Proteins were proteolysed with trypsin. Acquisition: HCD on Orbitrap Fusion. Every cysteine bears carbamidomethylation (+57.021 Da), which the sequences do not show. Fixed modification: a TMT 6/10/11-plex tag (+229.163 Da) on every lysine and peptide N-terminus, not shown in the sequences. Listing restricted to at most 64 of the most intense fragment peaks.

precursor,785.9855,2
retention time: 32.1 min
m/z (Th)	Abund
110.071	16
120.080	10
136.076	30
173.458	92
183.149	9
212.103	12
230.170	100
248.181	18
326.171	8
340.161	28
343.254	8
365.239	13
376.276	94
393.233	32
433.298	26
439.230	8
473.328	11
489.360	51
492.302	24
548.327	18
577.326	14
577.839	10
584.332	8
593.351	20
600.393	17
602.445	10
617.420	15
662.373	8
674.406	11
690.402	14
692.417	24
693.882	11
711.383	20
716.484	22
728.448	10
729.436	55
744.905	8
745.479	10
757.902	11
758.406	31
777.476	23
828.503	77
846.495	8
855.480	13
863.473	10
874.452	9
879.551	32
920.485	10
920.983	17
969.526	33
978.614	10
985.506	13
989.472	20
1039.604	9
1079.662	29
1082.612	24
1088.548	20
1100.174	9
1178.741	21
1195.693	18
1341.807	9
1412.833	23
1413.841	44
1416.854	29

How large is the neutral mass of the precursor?
From (m/z − 1.00728) × 2 we get 1569.956 Da.

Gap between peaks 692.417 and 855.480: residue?
The gap is 163.063, which matches tyrosine (Y), residue mass 163.063.

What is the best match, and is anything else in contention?
YVTVYNLIK (confidence 99%)

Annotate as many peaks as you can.
376.276 is y1+ | 489.360 is y2+ | 602.445 is y3+ | 716.484 is y4+ | 879.551 is y5+ | 978.614 is y6+ | 1079.662 is y7+ | 1178.741 is y8+ | 393.233 is b1+ | 492.302 is b2+ | 593.351 is b3+ | 692.417 is b4+ | 855.480 is b5+ | 969.526 is b6+ | 1082.612 is b7+ | 1195.693 is b8+ | 674.406 is b4-H2O+ | 365.239 is a1+ | 777.476 is p-NH3++ | 136.076 is immonium Y | 230.170 is tag ion

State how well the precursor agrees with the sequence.
We calculate m/z 785.9841, so the error is +1.8 ppm.

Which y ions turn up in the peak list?
y1, y2, y3, y4, y5, y6, y7 and y8.

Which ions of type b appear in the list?
b1, b2, b3, b4, b5, b6, b7 and b8.